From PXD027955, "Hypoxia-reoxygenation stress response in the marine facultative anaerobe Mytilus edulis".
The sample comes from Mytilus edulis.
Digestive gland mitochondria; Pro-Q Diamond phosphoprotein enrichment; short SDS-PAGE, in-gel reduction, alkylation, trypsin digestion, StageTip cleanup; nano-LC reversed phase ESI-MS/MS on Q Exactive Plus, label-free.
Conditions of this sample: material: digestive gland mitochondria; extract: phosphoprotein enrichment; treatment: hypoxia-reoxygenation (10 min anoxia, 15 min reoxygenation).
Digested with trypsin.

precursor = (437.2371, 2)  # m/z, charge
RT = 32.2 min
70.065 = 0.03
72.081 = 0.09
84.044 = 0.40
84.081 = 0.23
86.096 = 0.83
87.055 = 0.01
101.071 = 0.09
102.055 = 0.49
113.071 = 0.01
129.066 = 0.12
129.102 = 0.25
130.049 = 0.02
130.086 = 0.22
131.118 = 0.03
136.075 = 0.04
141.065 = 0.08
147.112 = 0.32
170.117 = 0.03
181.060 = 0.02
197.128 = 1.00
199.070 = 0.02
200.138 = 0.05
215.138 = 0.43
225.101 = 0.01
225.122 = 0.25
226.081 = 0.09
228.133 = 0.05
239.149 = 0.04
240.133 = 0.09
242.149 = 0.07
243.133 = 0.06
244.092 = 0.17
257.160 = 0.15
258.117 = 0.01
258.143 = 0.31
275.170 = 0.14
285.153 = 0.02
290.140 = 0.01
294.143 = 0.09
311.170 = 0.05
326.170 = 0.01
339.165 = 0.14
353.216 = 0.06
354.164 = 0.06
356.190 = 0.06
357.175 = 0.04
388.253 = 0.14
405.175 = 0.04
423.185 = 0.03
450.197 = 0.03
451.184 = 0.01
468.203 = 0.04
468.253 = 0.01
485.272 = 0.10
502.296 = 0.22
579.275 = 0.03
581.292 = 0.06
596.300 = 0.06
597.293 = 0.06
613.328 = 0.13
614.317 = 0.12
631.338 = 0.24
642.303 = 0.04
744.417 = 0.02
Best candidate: ELENLQK
Conf.: near certain
Error: -0.8 ppm
Explained intensity: 73%
Neutral mass: 872.460 Da
Order not shown by the fragments: none
Fragment annotation: 86.096: immonium L/I; 102.055: a_1; 215.138: a_2; 84.044: immonium E-H2O; 147.112: y_1; 258.143: y_2-NH3; 129.102: y_1-H2O; 225.122: b_2-H2O; 631.338: y_5; 84.081: immonium K-NH3; 502.296: y_4; 130.086: y_1-NH3; 244.092: internal EN; 257.160: y_2-H2O; 275.170: y_2; 339.165: internal LEN-H2O; 388.253: y_3; 613.328: y_5-H2O; 614.317: y_5-NH3; 485.272: y_4-NH3; 101.071: immonium Q; 226.081: internal EN-H2O; 242.149: internal LQ; 581.292: b_5-H2O; 243.133: b_2; 356.190: internal NLQ; 354.164: b_3-H2O; 200.138: internal NL-CO; 228.133: internal NL; 357.175: internal LEN; 468.203: b_4-H2O; 744.417: y_6; 87.055: immonium N